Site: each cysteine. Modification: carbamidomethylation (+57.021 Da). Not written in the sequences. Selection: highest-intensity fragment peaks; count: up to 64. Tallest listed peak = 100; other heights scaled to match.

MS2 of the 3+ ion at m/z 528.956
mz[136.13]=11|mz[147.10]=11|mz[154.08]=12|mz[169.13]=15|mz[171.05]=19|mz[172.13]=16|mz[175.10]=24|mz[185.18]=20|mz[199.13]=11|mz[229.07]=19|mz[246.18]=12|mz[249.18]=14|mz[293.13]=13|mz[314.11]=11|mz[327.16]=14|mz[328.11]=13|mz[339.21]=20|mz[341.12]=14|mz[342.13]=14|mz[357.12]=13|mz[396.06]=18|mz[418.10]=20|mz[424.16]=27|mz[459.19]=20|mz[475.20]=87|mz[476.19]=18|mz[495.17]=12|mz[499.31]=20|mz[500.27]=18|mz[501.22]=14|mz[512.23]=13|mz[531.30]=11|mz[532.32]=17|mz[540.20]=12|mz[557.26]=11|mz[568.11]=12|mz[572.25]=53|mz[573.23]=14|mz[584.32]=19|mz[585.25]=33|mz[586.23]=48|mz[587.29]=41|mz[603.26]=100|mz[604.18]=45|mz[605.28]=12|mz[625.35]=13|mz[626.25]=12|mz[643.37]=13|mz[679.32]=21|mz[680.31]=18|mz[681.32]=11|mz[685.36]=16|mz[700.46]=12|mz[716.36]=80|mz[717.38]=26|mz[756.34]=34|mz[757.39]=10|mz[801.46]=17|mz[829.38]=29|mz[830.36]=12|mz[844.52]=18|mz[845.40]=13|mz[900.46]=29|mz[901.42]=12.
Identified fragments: 175.10 is y1+ +R | 418.10 is y3+ +NE | 475.20 is y4+ +G | 603.26 is y5+ +Q | 716.36 is y6+ +L | 829.38 is y7+ +I | 900.46 is y8+ +A | 572.25 is b5+ | 685.36 is b6+ +I | 756.34 is b7+ +A | 584.32 is b11++ | 585.25 is y5-H2O+ | 586.23 is y5-NH3+ | 476.19 is y4+ isotope | 573.23 is b5+ isotope | 604.18 is y5+ isotope | 717.38 is y6+ isotope | 757.39 is b7+ isotope | 830.36 is y7+ isotope | 901.42 is y8+ isotope
Candidate: LMQQAIAILQGNER
Match confidence: 99%
Modified residues: none; Molecular formula: C67H117N21O21S; Calculated mass: 1583.8454 Da; Cleavages seen: 8 of 13; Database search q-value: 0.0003; Protein: Methyltransferase type 12 (Tery_2206, Q112Y9); Residues: 170-183; Measured neutral mass: 1583.846 Da; Order not shown by the fragments: L1-A5, N12-E13

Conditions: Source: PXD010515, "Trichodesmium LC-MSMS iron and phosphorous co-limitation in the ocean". Sample from Trichodesmium erythraeum IMS101. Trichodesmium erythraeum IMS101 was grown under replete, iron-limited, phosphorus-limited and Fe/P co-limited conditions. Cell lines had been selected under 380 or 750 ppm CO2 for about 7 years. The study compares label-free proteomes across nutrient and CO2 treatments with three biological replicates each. Sample conditions: strain: IMS101. Peptides were generated by digestion with trypsin. Acquired on Orbitrap Fusion. The fragment scans are low resolution (about ±0.5 m/z).